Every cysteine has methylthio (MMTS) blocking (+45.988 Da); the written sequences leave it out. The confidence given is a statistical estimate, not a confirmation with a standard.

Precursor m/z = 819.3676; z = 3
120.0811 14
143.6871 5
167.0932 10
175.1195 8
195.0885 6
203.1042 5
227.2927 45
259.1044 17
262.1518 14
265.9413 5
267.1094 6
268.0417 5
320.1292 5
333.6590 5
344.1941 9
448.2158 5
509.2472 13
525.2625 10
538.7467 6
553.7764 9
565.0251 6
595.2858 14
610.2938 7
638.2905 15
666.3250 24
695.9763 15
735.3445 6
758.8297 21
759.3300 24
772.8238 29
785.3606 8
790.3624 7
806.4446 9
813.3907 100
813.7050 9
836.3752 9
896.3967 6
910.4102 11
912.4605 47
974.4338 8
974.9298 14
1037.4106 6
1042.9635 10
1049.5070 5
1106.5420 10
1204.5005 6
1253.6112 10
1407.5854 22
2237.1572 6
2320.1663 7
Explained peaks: y_1 +R = 175.1195, y_2 +S = 262.1518, y_4 +GE = 448.2158, y_5 +F = 595.2858, y_6 +A = 666.3250, y_7 +F = 813.3907, y_8 +V = 912.4605, y_9^2 +H = 525.2625, y_10 +G = 1106.5420, y_10^2 = 553.7764, y_11 +F = 1253.6112, y_13^2 +SQ(deam) = 735.3445, y_15^2 +SD = 836.3752, y_17^2 +EF = 974.4338, y_18^2 +H = 1042.9635, y_22^3 = 790.3624, b_4 = 259.1044, b_6 +IH = 509.2472, b_7 +E = 638.2905, b_8 +F = 785.3606, b_14 = 1407.5854, b_15^2 +H = 772.8238, a_7 = 610.2938, internal-GH-CO = 167.0932, internal-GH = 195.0885, internal-HE = 267.1094, Imm-F = 120.0811, y_17^2 13C = 974.9298
Possible peptides:
- SGGGIHEFSDSQ(deam)FGHVFAFGESR [probable]
Mods: deamidation on Q12
Theoretical neutral mass: 2455.0829 Da
Error: -0.8 ppm
Precursor neutral mass: 2455.081 Da
Residues whose order the peaks leave open: S9-D10, S11-Q12, G20-E21

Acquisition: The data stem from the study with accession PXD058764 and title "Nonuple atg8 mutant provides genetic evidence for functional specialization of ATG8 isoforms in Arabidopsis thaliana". The sample was obtained from Arabidopsis thaliana. Sample conditions: strain: Col-0; material: seedlings, 7-day-old; extract: streptavidin pull-down of biotinylated proteins, on-bead trypsin digest. Peptides were produced with trypsin as the protease. Mass spectrometer: Orbitrap Exploris 480. Fragmentation method: HCD.